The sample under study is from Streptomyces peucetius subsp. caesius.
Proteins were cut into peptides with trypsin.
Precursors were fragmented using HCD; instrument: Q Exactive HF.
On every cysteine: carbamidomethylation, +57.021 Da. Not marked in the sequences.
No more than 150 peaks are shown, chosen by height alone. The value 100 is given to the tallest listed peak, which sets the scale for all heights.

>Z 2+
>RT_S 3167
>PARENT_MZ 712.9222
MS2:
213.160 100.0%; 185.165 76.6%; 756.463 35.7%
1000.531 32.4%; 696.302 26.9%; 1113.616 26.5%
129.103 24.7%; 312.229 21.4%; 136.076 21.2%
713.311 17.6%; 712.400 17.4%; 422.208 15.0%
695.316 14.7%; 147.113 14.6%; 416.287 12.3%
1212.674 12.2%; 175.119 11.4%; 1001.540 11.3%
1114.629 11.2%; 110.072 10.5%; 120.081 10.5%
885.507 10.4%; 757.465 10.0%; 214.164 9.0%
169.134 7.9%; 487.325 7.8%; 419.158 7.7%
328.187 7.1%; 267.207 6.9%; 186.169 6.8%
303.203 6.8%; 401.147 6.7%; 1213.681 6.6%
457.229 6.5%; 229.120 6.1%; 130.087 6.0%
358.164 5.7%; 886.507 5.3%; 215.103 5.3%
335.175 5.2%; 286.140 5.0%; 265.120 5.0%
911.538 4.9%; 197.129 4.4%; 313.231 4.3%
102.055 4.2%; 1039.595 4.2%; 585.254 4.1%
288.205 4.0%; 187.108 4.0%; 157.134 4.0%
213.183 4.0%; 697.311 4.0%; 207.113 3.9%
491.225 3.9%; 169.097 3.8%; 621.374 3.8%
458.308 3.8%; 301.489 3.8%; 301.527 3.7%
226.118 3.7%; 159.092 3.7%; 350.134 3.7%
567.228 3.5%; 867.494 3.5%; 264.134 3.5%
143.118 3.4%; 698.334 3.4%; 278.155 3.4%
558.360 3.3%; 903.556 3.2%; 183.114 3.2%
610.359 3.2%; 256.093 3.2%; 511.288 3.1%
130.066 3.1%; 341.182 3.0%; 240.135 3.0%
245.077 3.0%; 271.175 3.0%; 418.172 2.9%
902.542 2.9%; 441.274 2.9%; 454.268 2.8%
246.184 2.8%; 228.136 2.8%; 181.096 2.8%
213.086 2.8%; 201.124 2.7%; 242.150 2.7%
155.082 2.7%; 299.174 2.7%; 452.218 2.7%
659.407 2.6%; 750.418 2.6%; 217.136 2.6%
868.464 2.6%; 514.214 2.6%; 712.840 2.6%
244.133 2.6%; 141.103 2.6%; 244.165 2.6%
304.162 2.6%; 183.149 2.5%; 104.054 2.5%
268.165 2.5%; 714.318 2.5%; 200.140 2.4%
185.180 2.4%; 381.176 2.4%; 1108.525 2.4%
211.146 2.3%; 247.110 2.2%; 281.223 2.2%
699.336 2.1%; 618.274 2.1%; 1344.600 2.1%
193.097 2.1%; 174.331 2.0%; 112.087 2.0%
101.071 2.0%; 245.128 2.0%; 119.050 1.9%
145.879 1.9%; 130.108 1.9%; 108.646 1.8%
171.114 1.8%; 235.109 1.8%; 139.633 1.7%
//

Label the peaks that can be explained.
y1 +K (147.113) | y2 +V (246.184) | y3 +G (303.203) | y4 +L (416.287) | y5 +A (487.325) | y6 +A (558.360) | y7 +T (659.407) | y8 +P (756.463) | y9 +E (885.507) | y10 +D (1000.531) | y11 +L (1113.616) | y12 +V (1212.674) | b2 +VL (213.160) | b3 +V (312.229) | y1-H2O (129.103) | y1-NH3 (130.087) | a2 (185.165) | internal LG-CO (143.118) | internal LG (171.114) | internal LD-CO (201.124) | internal LD (229.120) | internal ALG (242.150) | internal DE (245.077) | internal VLD (328.187) | internal PTAA (341.182) | internal LDE (358.164) | internal LVLD (441.274) | internal PTAAL (454.268) | internal VLDE (457.229) | internal PTAALG (511.288) | imm(E) (102.055) | y1-H2O isotope (130.108) | a2 isotope (186.169) | b2 isotope (214.164) | b3 isotope (313.231) | y8 isotope (757.465) | y9 isotope (886.507) | y10 isotope (1001.540) | y11 isotope (1114.629) | y12 isotope (1213.681)

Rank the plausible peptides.
VLVLDEPTAALGVK (prob. 99%)

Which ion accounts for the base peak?
The m/z 213.160 peak is b2, meaning the first 2 residues (VL), charge 1+.

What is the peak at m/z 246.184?
m/z 246.184 is labelled y2, which refers to the last 2 residues (VK), charge 1+.